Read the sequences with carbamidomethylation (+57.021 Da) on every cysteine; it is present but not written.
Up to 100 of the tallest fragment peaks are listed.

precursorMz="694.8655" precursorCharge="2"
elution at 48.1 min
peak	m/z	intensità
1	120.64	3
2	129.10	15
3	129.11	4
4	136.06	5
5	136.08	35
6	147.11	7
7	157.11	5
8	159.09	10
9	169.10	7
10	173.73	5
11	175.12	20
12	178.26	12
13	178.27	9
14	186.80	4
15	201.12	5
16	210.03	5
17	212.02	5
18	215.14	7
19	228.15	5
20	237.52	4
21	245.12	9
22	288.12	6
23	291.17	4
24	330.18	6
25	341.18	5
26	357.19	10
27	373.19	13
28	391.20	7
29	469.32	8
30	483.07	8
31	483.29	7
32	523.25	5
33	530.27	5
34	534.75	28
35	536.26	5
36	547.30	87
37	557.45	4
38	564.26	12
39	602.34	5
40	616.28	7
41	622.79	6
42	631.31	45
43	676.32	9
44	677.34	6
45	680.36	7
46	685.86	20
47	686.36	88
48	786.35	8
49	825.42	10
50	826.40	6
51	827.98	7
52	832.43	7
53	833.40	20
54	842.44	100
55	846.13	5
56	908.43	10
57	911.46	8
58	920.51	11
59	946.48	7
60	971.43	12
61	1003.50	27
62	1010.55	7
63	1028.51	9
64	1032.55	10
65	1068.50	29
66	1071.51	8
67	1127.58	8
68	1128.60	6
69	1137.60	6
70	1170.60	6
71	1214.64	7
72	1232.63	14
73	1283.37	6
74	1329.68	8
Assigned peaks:
129.11 → a1
157.11 → y1-H2O
159.09 → immonium W
175.12 → y1
201.12 → internal SL
228.15 → b2
245.12 → y2-NH3
288.12 → internal AES
357.19 → b3
373.19 → internal WVS
530.27 → y4-NH3
547.30 → y4
685.86 → p-H2O++
686.36 → p-NH3++
832.43 → y7
842.44 → b8
1028.51 → b9
1032.55 → y9
1127.58 → b10
1232.63 → y11
Best hit: RAESLAVDWVSR
Posterior probability: 0.99
Molecular formula: C60H97N19O19
Monoisotopic mass: 1387.7208 Da
Mass error: -3.1 ppm
Share of listed intensity explained: 45%
Cleavages seen: 8 of 11
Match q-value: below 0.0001
Residues the ladder does not order: S4-L5, A6-D8

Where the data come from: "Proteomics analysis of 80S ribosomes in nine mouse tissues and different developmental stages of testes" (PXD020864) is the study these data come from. Sample organism: Mus musculus. 80S monosomes isolated; proteins extracted in urea buffer, trypsin digested, desalted on tC18 Sep-Pak; nanoLC (Easy-nLC 1200, PepMap C18 trap and 25 cm analytical column) coupled to Orbitrap Fusion Lumos. Conditions of this sample: material: kidney; time: adult; extract: 80S ribosome (monosome) proteins. Protein digestion was performed with trypsin. Recorded with HCD fragmentation (instrument: Orbitrap Fusion Lumos).